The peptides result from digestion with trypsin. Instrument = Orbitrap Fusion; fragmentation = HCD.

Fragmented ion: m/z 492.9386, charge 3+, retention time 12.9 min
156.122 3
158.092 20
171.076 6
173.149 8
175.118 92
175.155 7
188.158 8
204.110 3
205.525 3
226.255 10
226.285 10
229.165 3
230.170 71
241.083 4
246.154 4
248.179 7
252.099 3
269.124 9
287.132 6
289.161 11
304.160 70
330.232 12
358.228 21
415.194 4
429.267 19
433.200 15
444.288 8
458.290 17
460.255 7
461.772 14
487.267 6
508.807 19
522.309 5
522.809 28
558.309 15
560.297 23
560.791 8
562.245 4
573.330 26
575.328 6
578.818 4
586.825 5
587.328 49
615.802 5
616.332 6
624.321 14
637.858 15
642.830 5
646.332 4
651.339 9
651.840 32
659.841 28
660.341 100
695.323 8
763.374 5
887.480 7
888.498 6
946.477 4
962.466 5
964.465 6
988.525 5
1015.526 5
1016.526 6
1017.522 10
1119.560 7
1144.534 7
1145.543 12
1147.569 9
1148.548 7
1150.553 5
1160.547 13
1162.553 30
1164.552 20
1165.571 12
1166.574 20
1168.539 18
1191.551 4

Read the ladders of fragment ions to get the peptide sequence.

At charge 3+, a precursor m/z of 492.9386 gives a neutral mass of 1475.794 Da.

y ions: C-terminus first, starting mass water plus a proton (19.018):
y1 175.118: +156.100 = R
y2 304.160: +129.042 = E
y3 433.200: +129.040 = E
y4 562.245: +129.045 = E
End of the y ladder to MH+: 914.56 = a gap of unknown composition

b series, reading in from the N-terminus, initial value a proton (1.007):
b1 358.228: +357.221 = Q with the terminal +229.16
b2 429.267: +71.039 = A
b3 558.309: +129.042 = E

Joining the ladders at b 558.309 and y 562.245: 357.25 = K(+229.16)

The matched peptide is [TMT6plex]-QAEK[TMT6plex]EEER, calculated mass 1475.799 Da.

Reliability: 99%
Explained peaks: 175.118 y1, 304.160 y2, 433.200 y3, 562.245 y4, 460.255 y5(2+), 560.297 y7(2+), 358.228 b1, 429.267 b2, 558.309 b3, 458.290 b4(2+), 522.809 b5(2+), 587.328 b6(2+), 651.840 b7(2+), 158.092 y1-17, 287.132 y2-17, 415.194 y3-18, 578.818 b6-17(2+), 330.232 a1, 487.267 precursor-17(3+), 230.170 cleaved tag